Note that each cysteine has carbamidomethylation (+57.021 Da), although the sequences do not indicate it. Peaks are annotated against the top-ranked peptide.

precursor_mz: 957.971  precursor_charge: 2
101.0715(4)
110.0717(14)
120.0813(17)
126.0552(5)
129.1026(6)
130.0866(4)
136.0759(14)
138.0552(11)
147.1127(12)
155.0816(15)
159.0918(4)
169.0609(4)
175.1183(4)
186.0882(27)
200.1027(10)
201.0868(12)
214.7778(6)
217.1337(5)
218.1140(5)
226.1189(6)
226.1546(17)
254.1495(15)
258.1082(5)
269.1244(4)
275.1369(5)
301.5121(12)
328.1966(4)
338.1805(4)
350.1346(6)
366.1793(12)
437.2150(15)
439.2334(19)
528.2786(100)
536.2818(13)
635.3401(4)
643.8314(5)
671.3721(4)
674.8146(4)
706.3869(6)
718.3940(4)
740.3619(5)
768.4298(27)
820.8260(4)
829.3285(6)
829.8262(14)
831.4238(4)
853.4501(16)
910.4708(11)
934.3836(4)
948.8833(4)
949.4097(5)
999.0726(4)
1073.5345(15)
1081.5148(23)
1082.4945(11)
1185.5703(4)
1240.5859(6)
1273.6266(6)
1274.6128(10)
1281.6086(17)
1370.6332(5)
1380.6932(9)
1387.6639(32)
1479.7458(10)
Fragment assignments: 218.11: y2 | 275.14: y3 | 528.28: y6 | 740.36: b9 | 853.45: b10 | 910.47: b11 | 1073.53: b12 | 1273.63: b14 | 1387.66: b15 | 200.10: y2-H2O | 201.09: y2-NH3 | 258.11: y3-NH3 | 1370.63: b15-NH3 | 217.13: a2 | 254.15: internal-PGV | 269.12: internal-NPG | 350.13: internal-GYE | 439.23: internal-PGVGQ | 101.07: imm. Q | 120.08: imm. F | 136.08: imm. Y
Putative peptide: FPPLGGGGGIGYEANPGVGQA (very likely)
Mods: none
Formula: C86H127N23O27
Share of listed intensity explained: 45%
Bonds covered: 8 of 20
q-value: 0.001
Protein's organism: Gallus gallus
Observed mass: 1913.927 Da
Peptide ends: one end was not made by the enzyme

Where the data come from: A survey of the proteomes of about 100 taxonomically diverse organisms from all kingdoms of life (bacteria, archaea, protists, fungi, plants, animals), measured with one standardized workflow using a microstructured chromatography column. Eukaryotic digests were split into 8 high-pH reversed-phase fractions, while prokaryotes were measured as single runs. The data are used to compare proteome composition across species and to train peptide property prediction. Conditions of this sample: organism: Gallus gallus; fraction: high-pH fraction 7. Digestion: trypsin. Instrument = Q Exactive; fragmentation = HCD.